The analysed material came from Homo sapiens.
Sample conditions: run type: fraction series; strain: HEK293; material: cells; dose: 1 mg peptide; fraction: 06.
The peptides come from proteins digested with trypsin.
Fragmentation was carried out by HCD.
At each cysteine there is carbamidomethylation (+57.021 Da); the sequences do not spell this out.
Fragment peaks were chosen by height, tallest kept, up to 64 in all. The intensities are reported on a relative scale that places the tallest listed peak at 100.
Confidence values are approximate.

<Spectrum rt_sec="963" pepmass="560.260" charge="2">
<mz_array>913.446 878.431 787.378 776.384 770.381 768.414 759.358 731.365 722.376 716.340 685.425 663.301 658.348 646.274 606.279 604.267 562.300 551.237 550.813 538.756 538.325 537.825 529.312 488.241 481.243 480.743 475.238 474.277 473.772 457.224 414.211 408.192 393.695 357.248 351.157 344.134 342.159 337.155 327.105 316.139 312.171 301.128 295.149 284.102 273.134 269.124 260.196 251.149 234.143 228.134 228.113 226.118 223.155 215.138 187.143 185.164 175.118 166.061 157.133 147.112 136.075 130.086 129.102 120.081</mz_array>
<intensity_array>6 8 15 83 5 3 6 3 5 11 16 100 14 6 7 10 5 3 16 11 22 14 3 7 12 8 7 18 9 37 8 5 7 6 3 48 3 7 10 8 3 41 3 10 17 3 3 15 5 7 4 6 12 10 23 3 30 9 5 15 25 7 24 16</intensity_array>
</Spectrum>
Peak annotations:
m/z 136.08: imm(Y)
m/z 175.12: y(1)
m/z 223.16: int HL-CO
m/z 251.15: int HL
m/z 273.13: int YH-CO
m/z 295.15: y(2)-NH3
m/z 301.13: int YH
m/z 316.14: a(2)
m/z 344.13: b(2)
m/z 475.24: y(3)
m/z 606.28: y(4)
m/z 646.27: y(5)-NH3
m/z 663.30: y(5)
m/z 759.36: y(6)-NH3
m/z 776.38: y(6)
m/z 913.45: y(7)
ID: [Carbamyl]-YHLGMYHR [99%]
Modifications: carbamylation on the N-terminus
Intensity explained: 48%
Species: Homo sapiens
Residues the ladder does not order: Y6-H7